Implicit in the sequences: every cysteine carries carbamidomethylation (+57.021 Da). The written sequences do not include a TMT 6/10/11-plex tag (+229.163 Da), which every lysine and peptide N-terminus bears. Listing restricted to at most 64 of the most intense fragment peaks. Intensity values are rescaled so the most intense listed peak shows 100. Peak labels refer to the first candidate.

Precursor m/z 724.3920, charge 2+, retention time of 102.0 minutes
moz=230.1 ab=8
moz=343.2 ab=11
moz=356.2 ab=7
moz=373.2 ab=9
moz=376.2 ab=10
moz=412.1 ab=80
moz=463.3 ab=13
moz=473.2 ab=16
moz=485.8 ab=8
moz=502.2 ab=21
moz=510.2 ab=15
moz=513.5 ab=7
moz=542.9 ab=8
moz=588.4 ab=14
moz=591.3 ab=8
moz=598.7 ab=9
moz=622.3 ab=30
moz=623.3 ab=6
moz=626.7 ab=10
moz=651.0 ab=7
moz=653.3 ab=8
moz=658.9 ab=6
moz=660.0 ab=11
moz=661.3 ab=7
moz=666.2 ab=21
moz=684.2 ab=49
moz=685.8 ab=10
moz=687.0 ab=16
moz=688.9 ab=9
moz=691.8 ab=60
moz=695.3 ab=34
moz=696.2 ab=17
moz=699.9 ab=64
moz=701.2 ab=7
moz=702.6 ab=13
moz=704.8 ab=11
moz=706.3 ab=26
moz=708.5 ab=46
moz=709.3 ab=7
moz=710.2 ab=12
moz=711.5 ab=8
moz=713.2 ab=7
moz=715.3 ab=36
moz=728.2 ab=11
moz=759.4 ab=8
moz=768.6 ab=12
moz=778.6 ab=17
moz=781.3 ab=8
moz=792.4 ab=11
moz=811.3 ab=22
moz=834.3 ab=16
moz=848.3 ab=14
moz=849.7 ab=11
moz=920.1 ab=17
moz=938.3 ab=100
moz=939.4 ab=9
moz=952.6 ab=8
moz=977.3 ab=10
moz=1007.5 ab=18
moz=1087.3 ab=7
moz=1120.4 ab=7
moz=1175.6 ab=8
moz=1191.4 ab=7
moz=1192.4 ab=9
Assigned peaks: 373.2 [y3], 502.2 [y4], 728.2 [y6], 938.3 [y8], 343.2 [b1], 510.2 [b2], 356.2 [y3-17], 710.2 [y6-18], 1007.5 [y9-98], 1087.3 [y9-18], 412.1 [b2-98], 622.3 [b4-98], 848.3 [b6-98], 1175.6 [b9-98], 715.3 [prec-18^2], 623.3 [b4-98+i], 939.4 [y8+i]
Peptide matches:
1. LS(ph)PIPEEVVR	secure, 99%
Modifications: phosphorylation on S2
Calculated monoisotopic mass: 1446.7686 Da
Precursor error: +0.6 ppm
Share of listed intensity explained: 35%
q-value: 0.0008
From protein: Remodeling and spacing factor 1 (Rsf1, E9PWW9)
Residues: 607-616
Organism: Mus musculus
Neutral mass: 1446.769 Da

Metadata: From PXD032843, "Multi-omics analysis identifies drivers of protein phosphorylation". The sample material stems from Mus musculus. Conditions of this sample: strain: Collaborative Cross strains (mixed in multiplex); material: liver; treatment: fasted 6 hours; extract: Fe-NTA phosphopeptide enrichment; multiplexed samples: male and female mice of 58 Collaborative Cross strains plus pooled reference. Enzymatic digestion was performed using trypsin. Frag. method: CID. Expect fragment mass errors of up to 0.5 m/z.